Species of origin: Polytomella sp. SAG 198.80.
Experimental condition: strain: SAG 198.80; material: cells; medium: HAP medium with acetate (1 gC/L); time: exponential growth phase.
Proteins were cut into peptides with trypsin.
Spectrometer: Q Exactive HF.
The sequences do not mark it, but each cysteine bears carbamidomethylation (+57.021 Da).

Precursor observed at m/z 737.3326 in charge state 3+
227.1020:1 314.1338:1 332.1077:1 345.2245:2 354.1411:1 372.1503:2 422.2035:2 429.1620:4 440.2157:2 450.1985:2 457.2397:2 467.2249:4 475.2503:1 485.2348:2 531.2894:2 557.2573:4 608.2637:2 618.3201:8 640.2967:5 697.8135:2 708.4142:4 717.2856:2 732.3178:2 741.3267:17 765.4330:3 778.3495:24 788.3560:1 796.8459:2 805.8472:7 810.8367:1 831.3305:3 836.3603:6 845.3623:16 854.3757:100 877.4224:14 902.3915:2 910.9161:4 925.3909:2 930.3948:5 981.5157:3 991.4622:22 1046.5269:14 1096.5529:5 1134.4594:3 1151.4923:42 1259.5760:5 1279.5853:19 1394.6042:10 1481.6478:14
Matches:
1. GSGTSIPESDKCNVCSGEGLR (almost certain)
Elemental formula: C86H144N28O36S2
Calculated mass: 2208.9739 Da
Mass error: +0.9 ppm
Matched intensity: 83%
Bond coverage: 13 of 20
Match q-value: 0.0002
From protein: Uncharacterized protein (PPAR00522_LOCUS21770, A0A7S0VLS2)
Location: 213-233
Precursor neutral mass: 2208.976 Da
Order not shown by the fragments: G1-S5, G17-E18, G19-R21
Peak annotations: y_3 = 345.2245, y_5 = 531.2894, y_6 = 618.3201, y_7 = 778.3495, y_8 = 877.4224, y_9 = 991.4622, y_10 = 1151.4923, y_11 = 1279.5853, y_11^2+ = 640.2967, y_12 = 1394.6042, y_12^2+ = 697.8135, y_13 = 1481.6478, y_13^2+ = 741.3267, y_14^2+ = 805.8472, y_15^2+ = 854.3757, y_16^2+ = 910.9161, y_4-NH3 = 457.2397, y_10-NH3 = 1134.4594, y_13-H2O^2+ = 732.3178, y_15-H2O^2+ = 845.3623, b_5-H2O = 372.1503, b_6-H2O = 485.2348, int. PE = 227.1020, int. PES = 314.1338, int. ESD = 332.1077, int. PESD = 429.1620, int. PESDK = 557.2573, int. PESDKC = 717.2856